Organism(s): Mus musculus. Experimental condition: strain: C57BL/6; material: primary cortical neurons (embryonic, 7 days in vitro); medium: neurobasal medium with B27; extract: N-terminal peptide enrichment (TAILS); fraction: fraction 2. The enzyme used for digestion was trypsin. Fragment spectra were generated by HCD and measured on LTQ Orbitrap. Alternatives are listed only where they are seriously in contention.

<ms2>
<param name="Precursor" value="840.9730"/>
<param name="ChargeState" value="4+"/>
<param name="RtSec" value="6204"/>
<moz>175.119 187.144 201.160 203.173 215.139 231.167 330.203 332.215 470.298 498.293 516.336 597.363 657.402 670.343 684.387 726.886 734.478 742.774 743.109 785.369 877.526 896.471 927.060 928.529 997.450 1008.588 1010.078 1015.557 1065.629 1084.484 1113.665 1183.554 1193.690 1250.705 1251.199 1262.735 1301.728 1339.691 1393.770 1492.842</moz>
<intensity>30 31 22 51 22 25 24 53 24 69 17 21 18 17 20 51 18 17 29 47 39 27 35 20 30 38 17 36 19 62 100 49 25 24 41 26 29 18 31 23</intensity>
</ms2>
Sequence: (me2+4)-SITIANQTNC(cam)PLYVTK(me2+4)VMSK(me2+4)SAAEVIAQAR
Probability correct: 40%
Fragment ions:
175.119,y1
187.144,int. IT-CO
215.139,int. IT
498.293,y14^3
657.402,y6
734.478,int. PLYVTK(me2+4)
742.774,y20^3
743.109,y20^3+i
877.526,y16^2
927.060,y17^2
928.529,y9
1008.588,y18^2
1015.557,y10
1113.665,y20^2
1193.690,y21^2
1250.705,y22^2
1251.199,y22^2+i
1262.735,y12
1393.770,y13
1492.842,y14